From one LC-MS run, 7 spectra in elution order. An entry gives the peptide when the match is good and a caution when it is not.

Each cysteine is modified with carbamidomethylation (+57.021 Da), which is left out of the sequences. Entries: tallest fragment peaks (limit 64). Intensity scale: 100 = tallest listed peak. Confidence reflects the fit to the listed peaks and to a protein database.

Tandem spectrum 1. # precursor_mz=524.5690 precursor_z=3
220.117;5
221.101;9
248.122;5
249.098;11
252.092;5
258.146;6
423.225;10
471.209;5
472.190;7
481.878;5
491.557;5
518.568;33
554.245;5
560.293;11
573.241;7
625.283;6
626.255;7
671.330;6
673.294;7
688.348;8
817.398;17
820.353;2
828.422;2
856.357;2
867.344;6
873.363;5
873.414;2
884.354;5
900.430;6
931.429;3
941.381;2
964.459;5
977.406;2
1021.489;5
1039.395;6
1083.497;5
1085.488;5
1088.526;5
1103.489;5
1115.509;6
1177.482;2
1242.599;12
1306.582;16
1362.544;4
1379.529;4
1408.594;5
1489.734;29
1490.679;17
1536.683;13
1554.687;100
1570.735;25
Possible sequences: {"QHGPSTM[Oxidation]EQHFEK": "99%"}
Assignments: y(3) = 423.225 | y(4) = 560.293 | y(5) = 688.348 | y(6) = 817.398 | y(10)^2 = 625.283 | y(11) = 1306.582 | b(8) = 884.354 | y(2)-H2O = 258.146 | y(5)-NH3 = 671.330 | y(7)-CH4SO = 900.430 | b(2)-NH3 = 249.098 | b(8)-NH3 = 867.344 | b(10)-CH4SO = 1085.488 | b(12)-NH3 = 1408.594 | p-H2O^3 = 518.568

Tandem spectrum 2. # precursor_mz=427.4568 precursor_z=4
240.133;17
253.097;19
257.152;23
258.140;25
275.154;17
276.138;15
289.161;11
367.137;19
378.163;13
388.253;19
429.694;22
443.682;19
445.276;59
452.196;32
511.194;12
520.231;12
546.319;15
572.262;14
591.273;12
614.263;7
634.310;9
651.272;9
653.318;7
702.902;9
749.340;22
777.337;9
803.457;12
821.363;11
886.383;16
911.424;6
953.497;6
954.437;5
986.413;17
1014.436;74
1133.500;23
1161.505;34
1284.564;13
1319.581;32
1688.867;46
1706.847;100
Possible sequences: {"GGHDSGTHHQFTGIQK": "90%"}
Assignments: y(3) = 388.253 | y(4) = 445.276 | y(5) = 546.319 | b(4) = 367.137 | b(6) = 511.194 | b(9)^2 = 443.682 | y(2)-NH3 = 258.140 | y(7)-H2O = 803.457 | b(13)-H2O^2 = 651.272

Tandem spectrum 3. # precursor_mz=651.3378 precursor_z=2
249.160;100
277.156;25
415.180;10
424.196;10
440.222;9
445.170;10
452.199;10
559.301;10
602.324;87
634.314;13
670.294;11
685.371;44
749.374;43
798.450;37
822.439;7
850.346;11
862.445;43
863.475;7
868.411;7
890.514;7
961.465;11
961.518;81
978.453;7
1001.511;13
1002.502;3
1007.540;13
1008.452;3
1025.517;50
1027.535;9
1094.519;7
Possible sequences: {"YIYLM[Oxidation]GIQER": "90%"}
Assignments: y(5) = 602.324 | y(6) = 749.374 | y(7) = 862.445 | y(8) = 1025.517 | b(2) = 277.156 | b(3) = 440.222 | y(6)-CH4SO = 685.371 | y(7)-CH4SO = 798.450 | y(8)-CH4SO = 961.518 | a(2) = 249.160 | internal YLM[Oxidation] = 424.196

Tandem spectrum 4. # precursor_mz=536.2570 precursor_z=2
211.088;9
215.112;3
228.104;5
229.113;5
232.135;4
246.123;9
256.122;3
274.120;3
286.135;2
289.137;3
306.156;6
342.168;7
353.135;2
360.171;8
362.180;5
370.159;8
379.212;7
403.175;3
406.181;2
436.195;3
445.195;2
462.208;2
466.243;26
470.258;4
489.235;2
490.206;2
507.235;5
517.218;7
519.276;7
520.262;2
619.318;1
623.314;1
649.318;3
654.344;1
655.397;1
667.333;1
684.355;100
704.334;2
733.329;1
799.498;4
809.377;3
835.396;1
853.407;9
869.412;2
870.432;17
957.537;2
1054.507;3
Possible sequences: {"GGSWFASFGR": "90%"}
Assignments: y(3) = 379.212 | y(4) = 466.243 | y(6) = 684.355 | y(7) = 870.432 | y(2)-NH3 = 215.112 | y(3)-NH3 = 362.180 | y(5)-H2O = 519.276 | y(5)-NH3 = 520.262 | y(7)-NH3 = 853.407 | b(5)-H2O = 517.218 | internal SW-CO = 246.123 | internal SW = 274.120

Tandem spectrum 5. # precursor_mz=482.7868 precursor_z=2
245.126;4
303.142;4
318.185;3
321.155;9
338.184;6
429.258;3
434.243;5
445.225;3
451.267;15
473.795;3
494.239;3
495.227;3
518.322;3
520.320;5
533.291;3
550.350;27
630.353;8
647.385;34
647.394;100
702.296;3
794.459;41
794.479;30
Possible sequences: {"GIFPVIYR": "70%", "GIFPVLYR": "25%"}
Assignments (top candidate): y(2) = 338.184 | y(3) = 451.267 | y(5) = 647.385 | y(6) = 794.459 | b(3) = 318.185 | y(2)-NH3 = 321.155 | y(3)-NH3 = 434.243 | y(5)-NH3 = 630.353

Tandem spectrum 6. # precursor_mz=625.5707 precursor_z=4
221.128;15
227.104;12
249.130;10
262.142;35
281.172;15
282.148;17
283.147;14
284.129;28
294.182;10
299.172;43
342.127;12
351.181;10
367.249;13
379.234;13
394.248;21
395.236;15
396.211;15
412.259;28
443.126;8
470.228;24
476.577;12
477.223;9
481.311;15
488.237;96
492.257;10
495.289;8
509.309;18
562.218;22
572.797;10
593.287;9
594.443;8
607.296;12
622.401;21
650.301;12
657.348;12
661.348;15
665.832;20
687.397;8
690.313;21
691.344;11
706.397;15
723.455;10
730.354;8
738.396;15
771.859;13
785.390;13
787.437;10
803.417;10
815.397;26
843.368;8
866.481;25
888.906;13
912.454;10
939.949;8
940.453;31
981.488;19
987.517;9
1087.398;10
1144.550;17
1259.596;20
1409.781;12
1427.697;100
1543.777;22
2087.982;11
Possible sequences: {"QGLLPLTFSDPADYDKIHPEDK": "99%"}
Assignments: y(2) = 262.142 | y(4) = 488.237 | y(7) = 866.481 | y(8) = 981.488 | y(9) = 1144.550 | y(10) = 1259.596 | y(12) = 1427.697 | y(13)^2 = 771.859 | y(15)^2 = 888.906 | y(18) = 2087.982 | b(3) = 299.172 | b(4) = 412.259 | b(5) = 509.309 | b(6) = 622.401 | y(4)-H2O = 470.228 | b(3)-NH3 = 282.148 | b(4)-H2O = 394.248 | b(4)-NH3 = 395.236 | a(5) = 481.311 | internal PE = 227.104 | internal PADYD = 562.218 | internal PADYDK = 690.313

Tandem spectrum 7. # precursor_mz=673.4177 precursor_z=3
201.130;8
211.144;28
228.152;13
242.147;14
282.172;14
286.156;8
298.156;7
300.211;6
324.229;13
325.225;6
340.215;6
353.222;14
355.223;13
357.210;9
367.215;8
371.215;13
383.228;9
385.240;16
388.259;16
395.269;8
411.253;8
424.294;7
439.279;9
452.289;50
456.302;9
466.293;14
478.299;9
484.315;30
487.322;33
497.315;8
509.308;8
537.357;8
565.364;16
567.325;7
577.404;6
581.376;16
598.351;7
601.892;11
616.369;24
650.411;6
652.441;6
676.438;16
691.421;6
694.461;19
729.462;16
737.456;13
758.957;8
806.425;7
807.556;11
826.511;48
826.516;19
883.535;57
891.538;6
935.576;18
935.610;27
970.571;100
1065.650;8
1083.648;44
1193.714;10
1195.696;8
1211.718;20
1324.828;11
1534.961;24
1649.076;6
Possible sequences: {"VVTALPLLQLSGPIEVGALK": "99%"}
Assignments: y(4) = 388.259 | y(5) = 487.322 | y(6) = 616.369 | y(7) = 729.462 | y(8) = 826.511 | y(9) = 883.535 | y(10) = 970.571 | y(11) = 1083.648 | y(12) = 1211.718 | y(15) = 1534.961 | b(5) = 484.315 | b(6) = 581.376 | b(7) = 694.461 | b(8) = 807.556 | b(9) = 935.576 | y(6)-H2O = 598.351 | y(11)-H2O = 1065.650 | y(12)-H2O = 1193.714 | y(15)-H2O^2 = 758.957 | b(4)-H2O = 353.222 | b(7)-H2O = 676.438 | internal LPL = 324.229 | internal ALPL = 395.269 | internal PLLQ = 452.289

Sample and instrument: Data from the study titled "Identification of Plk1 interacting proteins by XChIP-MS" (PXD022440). Organism(s): Xenopus laevis. The study asks which chromatin-bound and nuclear proteins interact with Polo-like kinase 1 during unperturbed DNA replication in Xenopus egg extracts. Sperm nuclei replicated in extract for 15 or 60 minutes were cross-linked, their chromatin was sheared, and it was immunoprecipitated with anti-Plk1 or pre-immune control serum before shotgun proteomics. Formaldehyde cross-linked nuclei, sonication, immunoprecipitation with anti-Plk1 or pre-immune serum on protein A Sepharose, short SDS-PAGE, in-gel trypsin digestion; nanoRSLC C18 75 cm, 180 min gradient, TripleTOF 4600, DDA top 20 CID. Sample details: material: chromatin immunoprecipitate from sperm nuclei replicated in egg extract; extract: formaldehyde cross-linked chromatin immunoprecipitation, in-gel tryptic digest. The protein sample was treated with trypsin for digestion. The mass spectrometer used for acquisition was TripleTOF 4600.